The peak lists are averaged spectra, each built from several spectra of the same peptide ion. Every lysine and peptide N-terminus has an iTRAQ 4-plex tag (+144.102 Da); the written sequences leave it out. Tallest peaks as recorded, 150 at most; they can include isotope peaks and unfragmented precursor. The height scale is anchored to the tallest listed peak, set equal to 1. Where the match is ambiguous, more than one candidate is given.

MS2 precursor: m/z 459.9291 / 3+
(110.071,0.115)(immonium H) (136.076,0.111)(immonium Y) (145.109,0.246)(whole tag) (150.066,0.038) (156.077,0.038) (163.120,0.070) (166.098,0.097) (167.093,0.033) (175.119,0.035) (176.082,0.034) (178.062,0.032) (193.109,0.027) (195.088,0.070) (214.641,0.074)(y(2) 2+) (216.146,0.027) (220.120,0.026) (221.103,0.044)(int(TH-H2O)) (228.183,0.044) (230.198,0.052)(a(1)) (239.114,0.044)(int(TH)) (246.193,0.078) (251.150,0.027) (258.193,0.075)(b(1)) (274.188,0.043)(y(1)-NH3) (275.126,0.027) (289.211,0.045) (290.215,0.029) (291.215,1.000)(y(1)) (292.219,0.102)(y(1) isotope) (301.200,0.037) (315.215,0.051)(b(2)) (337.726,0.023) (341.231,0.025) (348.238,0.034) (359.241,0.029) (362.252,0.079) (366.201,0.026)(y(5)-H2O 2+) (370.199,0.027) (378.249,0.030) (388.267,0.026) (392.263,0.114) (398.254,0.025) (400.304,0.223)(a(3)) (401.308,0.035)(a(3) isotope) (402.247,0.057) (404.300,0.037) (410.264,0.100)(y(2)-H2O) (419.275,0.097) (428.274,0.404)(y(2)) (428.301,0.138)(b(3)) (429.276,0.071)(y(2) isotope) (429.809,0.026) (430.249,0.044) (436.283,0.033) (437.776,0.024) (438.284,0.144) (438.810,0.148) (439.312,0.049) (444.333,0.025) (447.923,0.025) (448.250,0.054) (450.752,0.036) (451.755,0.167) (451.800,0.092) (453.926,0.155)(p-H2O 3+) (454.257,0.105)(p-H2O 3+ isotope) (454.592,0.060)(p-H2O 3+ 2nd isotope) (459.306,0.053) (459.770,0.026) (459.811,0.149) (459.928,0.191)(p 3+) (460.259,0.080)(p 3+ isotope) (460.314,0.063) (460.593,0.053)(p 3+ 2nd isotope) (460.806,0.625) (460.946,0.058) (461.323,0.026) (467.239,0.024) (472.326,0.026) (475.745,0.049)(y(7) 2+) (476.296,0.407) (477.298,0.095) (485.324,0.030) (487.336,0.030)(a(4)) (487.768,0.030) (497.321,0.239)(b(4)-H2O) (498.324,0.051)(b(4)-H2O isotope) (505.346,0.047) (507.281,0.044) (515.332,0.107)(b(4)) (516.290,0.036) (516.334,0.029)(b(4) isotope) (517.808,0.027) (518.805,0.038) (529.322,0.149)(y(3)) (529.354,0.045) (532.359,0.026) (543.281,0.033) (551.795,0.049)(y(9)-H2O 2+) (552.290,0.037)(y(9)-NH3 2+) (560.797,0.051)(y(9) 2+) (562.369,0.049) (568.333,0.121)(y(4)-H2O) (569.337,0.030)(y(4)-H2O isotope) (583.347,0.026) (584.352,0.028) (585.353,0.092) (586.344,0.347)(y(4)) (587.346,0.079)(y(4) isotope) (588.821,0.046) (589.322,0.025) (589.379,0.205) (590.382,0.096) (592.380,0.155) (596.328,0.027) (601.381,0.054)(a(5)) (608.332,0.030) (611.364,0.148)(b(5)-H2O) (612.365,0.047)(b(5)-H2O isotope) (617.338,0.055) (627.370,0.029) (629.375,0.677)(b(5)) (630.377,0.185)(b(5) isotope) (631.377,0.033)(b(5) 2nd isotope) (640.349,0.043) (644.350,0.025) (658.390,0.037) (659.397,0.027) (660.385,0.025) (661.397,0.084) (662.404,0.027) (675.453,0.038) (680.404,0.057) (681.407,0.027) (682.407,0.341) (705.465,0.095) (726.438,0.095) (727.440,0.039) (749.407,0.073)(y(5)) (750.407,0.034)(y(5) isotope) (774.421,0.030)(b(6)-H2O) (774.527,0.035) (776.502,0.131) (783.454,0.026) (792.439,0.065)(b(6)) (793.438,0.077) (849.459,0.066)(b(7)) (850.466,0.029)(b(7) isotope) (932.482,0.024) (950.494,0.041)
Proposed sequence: IGISNYGTHK
Confidence: 99%
PTMs: only the fixed ones; Chemical formula: C56[13C]6H100N16[15N]2O17; Monoisotopic mass: 1376.7656 Da; Matched intensity: 50%; Order taken from the database: none

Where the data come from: This one is from Plasmodium falciparum. For these spectra the fragmentation method was HCD.